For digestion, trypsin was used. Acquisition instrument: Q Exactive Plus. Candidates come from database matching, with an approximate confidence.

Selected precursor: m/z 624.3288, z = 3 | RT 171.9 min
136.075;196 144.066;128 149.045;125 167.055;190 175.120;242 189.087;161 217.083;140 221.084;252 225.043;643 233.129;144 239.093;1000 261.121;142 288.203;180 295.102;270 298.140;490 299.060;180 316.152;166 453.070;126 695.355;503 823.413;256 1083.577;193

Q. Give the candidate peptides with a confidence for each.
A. DTVVLPYFLQFMELR
Certainty: 99%

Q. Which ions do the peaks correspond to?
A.
immonium Y 136.075
y1 175.120
a2 189.087
b2 217.083
y2 288.203
b3-H2O 298.140
b3 316.152
y5 695.355
y6 823.413
y8 1083.577

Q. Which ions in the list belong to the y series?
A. y1, y2, y5, y6 and y8.

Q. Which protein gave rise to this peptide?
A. A-kinase anchor protein 10, mitochondrial (Akap10, O88845), residues 132 to 146.